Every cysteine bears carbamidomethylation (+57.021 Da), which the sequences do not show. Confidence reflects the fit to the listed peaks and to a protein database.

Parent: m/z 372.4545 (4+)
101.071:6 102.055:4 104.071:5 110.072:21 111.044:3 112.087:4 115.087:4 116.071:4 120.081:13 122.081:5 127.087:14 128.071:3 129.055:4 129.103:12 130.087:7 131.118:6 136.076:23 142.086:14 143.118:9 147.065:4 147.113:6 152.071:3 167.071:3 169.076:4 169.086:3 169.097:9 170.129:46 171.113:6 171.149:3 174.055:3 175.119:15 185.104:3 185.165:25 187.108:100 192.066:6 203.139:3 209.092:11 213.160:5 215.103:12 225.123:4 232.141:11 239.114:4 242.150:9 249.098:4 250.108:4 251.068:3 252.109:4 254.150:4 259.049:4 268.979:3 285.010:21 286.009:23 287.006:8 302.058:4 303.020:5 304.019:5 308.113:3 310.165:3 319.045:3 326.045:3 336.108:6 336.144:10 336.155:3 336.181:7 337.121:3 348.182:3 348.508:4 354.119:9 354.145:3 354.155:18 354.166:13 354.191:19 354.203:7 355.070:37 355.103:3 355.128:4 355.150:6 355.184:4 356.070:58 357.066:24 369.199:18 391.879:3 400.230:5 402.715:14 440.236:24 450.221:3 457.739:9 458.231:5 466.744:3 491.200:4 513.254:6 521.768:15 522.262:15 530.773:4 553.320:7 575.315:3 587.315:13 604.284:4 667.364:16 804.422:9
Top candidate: DVVLQQHNIAHGR
Match confidence: about even, 50%
Runners-up: DVVLQQHNLAHGR [about even, 50%]
Ions assigned for the first candidate: [(101.071, "imm. Q"), (110.072, "imm. H"), (112.087, "imm. R-NH3"), (175.119, "y1"), (185.104, "y3++"), (187.108, "a2"), (215.103, "b2"), (232.141, "y2"), (369.199, "y3"), (391.879, "y10+++"), (402.715, "y7++"), (440.236, "y4"), (458.231, "y8-NH3++"), (466.744, "y8++"), (522.262, "y9-NH3++"), (530.773, "y9++"), (553.320, "y5"), (587.315, "y10++"), (667.364, "y6"), (804.422, "y7")]

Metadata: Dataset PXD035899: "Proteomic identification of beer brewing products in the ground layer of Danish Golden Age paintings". Sample conditions: material: painting ground layer (canvas). Enzymatic digestion was performed using trypsin. Fragmentation by HCD; spectra measured on Q Exactive HF.